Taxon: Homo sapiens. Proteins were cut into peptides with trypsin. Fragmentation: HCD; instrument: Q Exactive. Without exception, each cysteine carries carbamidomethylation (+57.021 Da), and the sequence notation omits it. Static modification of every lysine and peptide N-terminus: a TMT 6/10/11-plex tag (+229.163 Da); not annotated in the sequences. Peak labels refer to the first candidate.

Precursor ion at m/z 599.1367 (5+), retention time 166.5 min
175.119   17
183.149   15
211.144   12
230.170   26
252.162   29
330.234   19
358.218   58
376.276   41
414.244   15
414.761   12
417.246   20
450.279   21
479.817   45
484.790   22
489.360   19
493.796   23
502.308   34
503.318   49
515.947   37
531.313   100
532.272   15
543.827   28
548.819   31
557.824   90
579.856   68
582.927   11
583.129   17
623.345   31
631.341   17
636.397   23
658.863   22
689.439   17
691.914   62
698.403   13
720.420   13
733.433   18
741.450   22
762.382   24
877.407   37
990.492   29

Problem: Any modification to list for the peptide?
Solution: Yes. Mods: oxidation on M12.

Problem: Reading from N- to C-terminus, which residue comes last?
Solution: The residue is lysine (K).

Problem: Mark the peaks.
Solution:
mz,ion
376.276,y1+ +K
489.360,y2+ +I
689.439,y4+ +AE
479.817,y6++ +LR
579.856,y8++ +AE
636.397,y9++ +L
358.218,b4++
414.761,b5++ +L
450.279,b6++ +A
493.796,b7++ +S
557.824,b8++ +Q
623.345,b9++ +M
658.863,b10++ +A
691.914,y10-NH3++
698.403,b4-NH3+
484.790,b7-H2O++
548.819,b8-H2O++
230.170,tag ion

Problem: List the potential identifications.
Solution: RLTDLASQMAEM(ox)QLAELRAEIK (very likely)

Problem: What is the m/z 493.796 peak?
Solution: Peak at m/z 493.796, assigned b7++: the first 7 residues (RLTDLAS), charge 2+.

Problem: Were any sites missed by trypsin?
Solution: missed=2; after R1 and R18.

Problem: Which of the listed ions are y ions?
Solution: y1, y2, y4, y6, y8 and y9.